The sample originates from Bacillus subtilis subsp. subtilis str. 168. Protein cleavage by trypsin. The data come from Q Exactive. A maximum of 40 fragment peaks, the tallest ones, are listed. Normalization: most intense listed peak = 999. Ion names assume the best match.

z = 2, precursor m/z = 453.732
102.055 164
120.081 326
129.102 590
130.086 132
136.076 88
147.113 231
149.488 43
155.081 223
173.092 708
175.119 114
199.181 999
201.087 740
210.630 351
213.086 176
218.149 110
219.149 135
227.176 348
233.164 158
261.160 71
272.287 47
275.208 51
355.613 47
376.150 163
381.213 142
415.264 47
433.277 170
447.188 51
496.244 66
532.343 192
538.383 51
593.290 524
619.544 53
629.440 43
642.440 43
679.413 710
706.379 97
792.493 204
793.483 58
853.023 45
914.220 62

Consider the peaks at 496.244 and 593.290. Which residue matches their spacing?
The residue mass of proline (P) is 97.053, which matches the gap of 97.046.

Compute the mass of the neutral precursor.
By the relation M = (m/z − 1.00728) × 2, M is 905.449 Da.

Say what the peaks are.
* 201.09 = b2
* 173.09 = a2
* 129.10 = y1-H2O
* 593.29 = y5
* 147.11 = y1
* 102.06 = imm(E)
* 376.15 = int PDY
* 381.21 = y3
* 130.09 = y1-NH3
* 218.15 = y2
* 706.38 = y6
* 136.08 = imm(Y)
* 496.24 = y4
* 447.19 = int PDYA

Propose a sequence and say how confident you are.
1. AELPDYAK 0.99